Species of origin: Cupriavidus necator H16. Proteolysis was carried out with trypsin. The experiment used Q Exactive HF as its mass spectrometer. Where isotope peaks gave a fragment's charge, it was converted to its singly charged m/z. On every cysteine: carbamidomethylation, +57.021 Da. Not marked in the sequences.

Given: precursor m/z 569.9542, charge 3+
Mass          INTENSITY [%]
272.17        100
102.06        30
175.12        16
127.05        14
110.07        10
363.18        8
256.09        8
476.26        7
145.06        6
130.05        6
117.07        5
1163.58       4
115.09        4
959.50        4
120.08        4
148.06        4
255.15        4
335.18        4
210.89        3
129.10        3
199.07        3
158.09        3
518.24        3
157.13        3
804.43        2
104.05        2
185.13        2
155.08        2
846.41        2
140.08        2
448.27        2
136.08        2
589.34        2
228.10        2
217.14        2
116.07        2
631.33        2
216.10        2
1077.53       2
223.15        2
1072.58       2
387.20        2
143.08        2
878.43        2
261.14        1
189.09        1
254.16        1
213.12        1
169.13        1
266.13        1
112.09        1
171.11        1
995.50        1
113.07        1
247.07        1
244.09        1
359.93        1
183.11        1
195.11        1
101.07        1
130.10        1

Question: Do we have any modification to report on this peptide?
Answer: No, none to report.

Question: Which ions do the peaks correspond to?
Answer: 102.06: imm. E, 104.05: imm. M, 110.07: imm. H, 112.09: imm. R-NH3, 117.07: a2, 127.05: b2-H2O, 145.06: b2, 155.08: int PG, 157.13: int AI-CO, 158.09: y1-NH3, 175.12: y1, 185.13: int AI, 216.10: int SGA, 247.07: int MD, 254.16: y2-H2O, 255.15: y2-NH3, 256.09: b3-H2O, 266.13: int GAH, 272.17: y2, 363.18: int PGAH, 387.20: y3, 476.26: int PGAHI, 518.24: y4, 589.34: int PGAHIL, 631.33: y5, 846.41: y8, 959.50: y9, 1072.58: y10, 1077.53: b12

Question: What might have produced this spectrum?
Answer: GSEPGAHILSGAIMDPR (confidence 99%)

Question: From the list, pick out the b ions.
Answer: b2 and b12.